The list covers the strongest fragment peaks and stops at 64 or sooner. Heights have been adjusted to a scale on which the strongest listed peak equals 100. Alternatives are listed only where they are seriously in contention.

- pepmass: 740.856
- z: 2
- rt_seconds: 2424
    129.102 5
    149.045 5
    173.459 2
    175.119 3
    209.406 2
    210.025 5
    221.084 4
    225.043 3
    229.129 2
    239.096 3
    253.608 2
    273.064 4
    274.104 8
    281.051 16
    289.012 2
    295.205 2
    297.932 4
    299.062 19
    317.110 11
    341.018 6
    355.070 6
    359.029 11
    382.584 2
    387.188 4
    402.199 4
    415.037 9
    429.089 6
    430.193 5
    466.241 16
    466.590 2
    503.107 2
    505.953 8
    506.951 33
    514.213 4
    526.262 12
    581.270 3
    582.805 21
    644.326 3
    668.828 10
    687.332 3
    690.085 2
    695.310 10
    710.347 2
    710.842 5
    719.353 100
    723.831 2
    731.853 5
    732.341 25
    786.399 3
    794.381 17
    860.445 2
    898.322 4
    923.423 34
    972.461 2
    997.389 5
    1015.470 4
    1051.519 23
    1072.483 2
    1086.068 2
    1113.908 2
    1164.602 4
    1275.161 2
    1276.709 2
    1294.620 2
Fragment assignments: 175.12 (y1), 466.24 (y4), 581.27 (y5), 695.31 (y6), 794.38 (y7), 923.42 (y8), 1051.52 (y9), 526.26 (y9^2), 1164.60 (y10), 582.81 (y10^2), 668.83 (y12^2), 317.11 (b3), 430.19 (b4), 687.33 (b6), 786.40 (b7), 1015.47 (b9), 1072.48 (b10), 229.13 (y2-17), 402.20 (a4), 731.85 (prec-18^2), 732.34 (prec-17^2)
Call: (carb)-TGDIKEVNDGYAR 85%
Modified residues: carbamylation on the N-terminus
Elemental formula: C61H97N19O24
Theoretical neutral mass: 1479.6954 Da
Explained intensity: 41%
Bonds covered: 10 of 12
Protein match: Large ribosomal subunit protein bL9 (rplI, Q3ZZV8)
Protein positions: 15-27

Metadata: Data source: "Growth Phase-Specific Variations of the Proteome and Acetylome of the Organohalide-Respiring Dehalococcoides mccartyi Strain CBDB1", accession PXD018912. The sample was obtained from Dehalococcoides mccartyi CBDB1. Sample conditions: strain: CBDB1; material: cells; medium: carbonate-buffered synthetic medium with acetate, hydrogen and 1,2,3-trichlorobenzene. Enzyme: trypsin.